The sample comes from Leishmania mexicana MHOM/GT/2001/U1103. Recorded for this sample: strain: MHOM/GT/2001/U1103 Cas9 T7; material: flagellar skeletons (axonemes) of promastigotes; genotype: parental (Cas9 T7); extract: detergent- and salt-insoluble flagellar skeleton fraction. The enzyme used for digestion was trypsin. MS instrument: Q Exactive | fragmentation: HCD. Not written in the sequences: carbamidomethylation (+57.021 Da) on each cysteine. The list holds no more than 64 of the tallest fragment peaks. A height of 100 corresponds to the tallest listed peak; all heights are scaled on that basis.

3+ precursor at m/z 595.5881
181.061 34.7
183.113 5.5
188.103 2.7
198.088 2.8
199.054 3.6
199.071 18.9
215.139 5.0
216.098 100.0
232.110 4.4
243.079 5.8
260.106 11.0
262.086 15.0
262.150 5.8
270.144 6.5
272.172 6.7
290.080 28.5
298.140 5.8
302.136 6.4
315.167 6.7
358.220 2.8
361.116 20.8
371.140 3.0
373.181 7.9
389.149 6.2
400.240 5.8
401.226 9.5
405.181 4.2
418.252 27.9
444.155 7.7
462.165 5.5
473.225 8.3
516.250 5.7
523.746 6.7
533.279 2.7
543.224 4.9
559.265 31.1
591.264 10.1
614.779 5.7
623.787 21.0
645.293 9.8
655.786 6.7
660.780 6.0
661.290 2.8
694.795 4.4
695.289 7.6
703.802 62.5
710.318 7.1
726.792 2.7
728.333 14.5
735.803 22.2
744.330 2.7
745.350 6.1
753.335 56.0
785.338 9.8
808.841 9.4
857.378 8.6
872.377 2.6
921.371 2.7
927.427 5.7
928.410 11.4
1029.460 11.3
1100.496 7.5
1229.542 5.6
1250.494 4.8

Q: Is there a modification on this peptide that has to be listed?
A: Yes. What should be reported: oxidation on M10.

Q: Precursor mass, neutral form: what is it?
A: 1783.742 Da [(m/z − 1.00728) × 3].

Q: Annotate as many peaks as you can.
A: a2 188.103; b2-H2O 198.088; b2-NH3 199.071; b2 216.098; b3-NH3 298.140; EAT internal 302.136; b3 315.167; CEA internal 361.116; VCE-H2O internal 371.140; y6-CH4SO^2 373.181; VCE internal 389.149; y3-H2O 400.240; y3-NH3 401.226; y6^2 405.181; y3 418.252; CEAT internal 462.165; y4-NH3 516.250; y4 533.279; y10-CH4SO^2 559.265; y10^2 591.264; y11-CH4SO^2 623.787; y5-NH3 645.293; y11^2 655.786; y12-CH4SO^2 703.802; y12-H2O^2 726.792; y12^2 735.803; y13-CH4SO^2 753.335; y13^2 785.338; y7-NH3 921.371

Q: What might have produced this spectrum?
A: SQVCEATAEM[+15.9949]EDSRR
How sure: 0.99
Runners-up: none close

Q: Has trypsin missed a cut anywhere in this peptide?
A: 1 left uncut: after R14.

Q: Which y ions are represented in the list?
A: y3, y4, y6, y10, y11, y12 and y13.

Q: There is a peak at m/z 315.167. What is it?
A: Ion: b3. m/z: 315.167. Corresponds to the first 3 residues (SQV), charge 1+.

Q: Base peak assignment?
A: m/z 216.098: b2, the first 2 residues (SQ), charge 1+.